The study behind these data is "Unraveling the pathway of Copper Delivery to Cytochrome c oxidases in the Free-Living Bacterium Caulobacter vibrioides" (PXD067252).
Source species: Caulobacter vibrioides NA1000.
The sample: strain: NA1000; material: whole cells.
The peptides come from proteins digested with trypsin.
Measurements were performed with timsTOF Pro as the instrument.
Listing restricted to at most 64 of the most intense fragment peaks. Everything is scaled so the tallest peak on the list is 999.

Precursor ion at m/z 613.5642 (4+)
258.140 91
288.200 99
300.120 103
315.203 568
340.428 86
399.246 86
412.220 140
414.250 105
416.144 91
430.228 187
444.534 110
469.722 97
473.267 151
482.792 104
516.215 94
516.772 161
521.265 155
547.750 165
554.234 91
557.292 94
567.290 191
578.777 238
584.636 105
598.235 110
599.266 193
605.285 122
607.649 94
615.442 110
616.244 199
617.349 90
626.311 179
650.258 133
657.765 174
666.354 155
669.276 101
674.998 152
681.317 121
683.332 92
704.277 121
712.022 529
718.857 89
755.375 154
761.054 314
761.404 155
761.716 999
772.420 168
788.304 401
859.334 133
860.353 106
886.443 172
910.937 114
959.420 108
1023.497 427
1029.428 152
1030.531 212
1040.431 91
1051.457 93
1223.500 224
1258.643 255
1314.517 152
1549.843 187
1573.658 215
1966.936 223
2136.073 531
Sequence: AVFLDRDGVLNIDHGYVHDPAK
Match probability: 0.90
Runners-up: none in contention
PTMs: none
Theoretical neutral mass: 2450.2343 Da
Intensity explained: 25%
Backbone bonds with an ion: 10 of 21
Source protein: D,D-heptose 1,7-bisphosphate phosphatase (CCNA_03731, A0A0H3CCB7)
Location: 12-33
Protein's organism: Caulobacter vibrioides
Neutral mass: 2450.228 Da
Fragment assignments: 315.203 y3 | 430.228 y4 | 567.290 y5 | 666.354 y6 | 886.443 y8 | 1023.497 y9 | 626.311 y11^2 | 683.332 y12^2 | 712.022 y19^3 | 761.054 y20^3 | 412.220 y4-H2O